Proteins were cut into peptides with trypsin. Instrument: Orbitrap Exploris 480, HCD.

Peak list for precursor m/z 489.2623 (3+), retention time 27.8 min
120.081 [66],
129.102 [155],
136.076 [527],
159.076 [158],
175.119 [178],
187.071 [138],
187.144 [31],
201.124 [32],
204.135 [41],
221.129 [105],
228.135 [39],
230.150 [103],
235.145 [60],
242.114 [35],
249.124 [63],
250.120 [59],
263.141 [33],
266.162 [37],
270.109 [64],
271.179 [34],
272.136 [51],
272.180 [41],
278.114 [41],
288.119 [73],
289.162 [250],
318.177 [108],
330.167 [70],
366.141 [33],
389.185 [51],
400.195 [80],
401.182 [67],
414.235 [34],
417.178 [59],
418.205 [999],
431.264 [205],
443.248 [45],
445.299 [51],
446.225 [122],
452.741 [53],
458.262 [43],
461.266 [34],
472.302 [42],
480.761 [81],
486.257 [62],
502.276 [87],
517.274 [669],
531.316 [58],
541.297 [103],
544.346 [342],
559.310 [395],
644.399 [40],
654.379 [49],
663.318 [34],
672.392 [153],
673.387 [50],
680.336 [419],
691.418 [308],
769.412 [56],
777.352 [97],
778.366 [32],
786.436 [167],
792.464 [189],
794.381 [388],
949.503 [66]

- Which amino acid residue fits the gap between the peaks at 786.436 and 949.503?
  The two peaks differ by 163.067; this matches tyrosine (Y), residue mass 163.063.

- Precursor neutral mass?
  Neutral mass = 3 × (m/z − 1.00728) = 1464.765 Da.

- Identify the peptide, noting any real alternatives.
  - TKTDILNYVENR: confident

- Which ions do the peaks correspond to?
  {"136.076": "imm(Y)", "175.119": "y1", "228.135": "int(LN)", "230.150": "b2", "235.145": "int(YV-CO)", "250.120": "int(NY-CO)", "263.141": "int(YV)", "272.136": "y2-NH3", "278.114": "int(NY)", "289.162": "y2", "330.167": "int(TDI)", "400.195": "y3-H2O", "401.182": "y3-NH3", "418.205": "y3", "443.248": "int(TDIL)", "446.225": "b4", "458.262": "int(KTDI)", "517.274": "y4", "531.316": "a5", "541.297": "b5-H2O", "559.310": "b5", "644.399": "a6", "654.379": "b6-H2O", "672.392": "b6", "680.336": "y5", "769.412": "b7-NH3", "777.352": "y6-NH3", "786.436": "b7", "794.381": "y6", "949.503": "b8"}

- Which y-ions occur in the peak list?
  y1, y2, y3, y4, y5 and y6.

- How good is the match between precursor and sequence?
  A theoretical m/z of 489.2597 puts the error at +5.3 ppm.

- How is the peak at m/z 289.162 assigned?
  m/z 289.162 is y2: the last 2 residues (NR), charge 1+.